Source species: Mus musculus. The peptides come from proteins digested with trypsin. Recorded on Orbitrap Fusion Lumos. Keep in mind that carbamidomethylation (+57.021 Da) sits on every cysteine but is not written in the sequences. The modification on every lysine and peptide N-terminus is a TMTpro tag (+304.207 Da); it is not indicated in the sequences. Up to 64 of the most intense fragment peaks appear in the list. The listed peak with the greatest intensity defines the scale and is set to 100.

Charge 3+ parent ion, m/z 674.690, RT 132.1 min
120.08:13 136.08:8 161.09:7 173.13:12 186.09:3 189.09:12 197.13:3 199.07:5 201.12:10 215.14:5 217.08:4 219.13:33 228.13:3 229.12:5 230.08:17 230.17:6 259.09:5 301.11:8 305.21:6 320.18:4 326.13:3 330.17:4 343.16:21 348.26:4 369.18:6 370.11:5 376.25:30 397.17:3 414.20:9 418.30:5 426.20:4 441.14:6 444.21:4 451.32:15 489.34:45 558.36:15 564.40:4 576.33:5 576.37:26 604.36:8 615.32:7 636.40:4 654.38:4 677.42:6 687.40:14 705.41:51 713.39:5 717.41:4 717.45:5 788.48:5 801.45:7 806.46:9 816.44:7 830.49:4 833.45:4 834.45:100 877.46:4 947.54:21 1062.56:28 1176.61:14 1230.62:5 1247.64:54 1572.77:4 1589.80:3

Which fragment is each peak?
y2 219.13; y3 320.18; b1 376.25; b2 489.34; b3 576.37; b4 705.41; b5 834.45; b6 947.54; b7 1062.56; b8 1176.61; b9 1247.64; b12 1589.80; y2-H2O 201.12; b3-H2O 558.36; b4-H2O 687.40; b5-H2O 816.44; b9-NH3 1230.62; b12-NH3 1572.77; a1 348.26; a4 677.42; a5 806.46; internal TS-CO 161.09; internal NA 186.09; internal TS 189.09; internal IT-H2O 197.13; internal SE-H2O 199.07; internal IT 215.14; internal SE 217.08; internal LN 228.13; internal LD 229.12; internal DN 230.08; internal EE 259.09; internal DNA 301.11; internal ISE 330.17; internal LDN 343.16; internal LDNA 414.20; internal NDIT 444.21; cleaved tag 305.21

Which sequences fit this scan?
AISEELDNALNDITSL [99%]

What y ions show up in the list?
y2 and y3.

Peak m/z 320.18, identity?
mz=320.18; ion=y3; description=the last 3 residues (TSL), charge 1+